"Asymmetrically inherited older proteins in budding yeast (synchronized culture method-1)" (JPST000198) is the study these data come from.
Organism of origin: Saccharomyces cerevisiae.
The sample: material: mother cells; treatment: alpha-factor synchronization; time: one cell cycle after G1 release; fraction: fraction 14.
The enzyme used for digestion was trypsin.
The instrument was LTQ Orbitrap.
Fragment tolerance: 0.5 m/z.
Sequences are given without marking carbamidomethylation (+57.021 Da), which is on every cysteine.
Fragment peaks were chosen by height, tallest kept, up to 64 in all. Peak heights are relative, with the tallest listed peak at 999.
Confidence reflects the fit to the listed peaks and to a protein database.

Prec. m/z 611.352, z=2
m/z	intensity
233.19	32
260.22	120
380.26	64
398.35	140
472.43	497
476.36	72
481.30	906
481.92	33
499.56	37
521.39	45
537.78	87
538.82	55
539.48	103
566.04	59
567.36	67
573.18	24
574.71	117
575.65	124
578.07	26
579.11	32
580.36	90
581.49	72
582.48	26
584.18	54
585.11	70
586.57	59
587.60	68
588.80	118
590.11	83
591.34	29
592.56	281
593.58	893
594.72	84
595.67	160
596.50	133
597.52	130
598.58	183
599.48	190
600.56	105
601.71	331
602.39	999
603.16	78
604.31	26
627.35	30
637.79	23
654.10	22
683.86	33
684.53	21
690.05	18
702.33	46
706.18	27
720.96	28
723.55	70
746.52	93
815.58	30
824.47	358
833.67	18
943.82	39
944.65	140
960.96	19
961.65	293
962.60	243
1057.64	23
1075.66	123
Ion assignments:
mz,ion
233.19,a2
380.26,b3-18
398.35,b3
472.43,y8-18^2+
481.30,b4-18 or y8^2+
499.56,b4
537.78,y9^2+
595.67,y5
599.48,a5
602.39,precursor-18^2+
627.35,b5
824.47,y7
944.65,y8-17
961.65,y8
1057.64,y9-17
Candidate sequences: {"FIHTQLSEIK[Label:13C(6)]": "99%"}
Chemical formula: C50[13C]6H90N14O16
Calculated monoisotopic mass: 1220.6861 Da
Bonds covered: 5 of 9
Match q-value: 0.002
Protein match: Nucleoporin NUP192 (NUP192, P47054)
Protein positions: 150-159
Species: Saccharomyces cerevisiae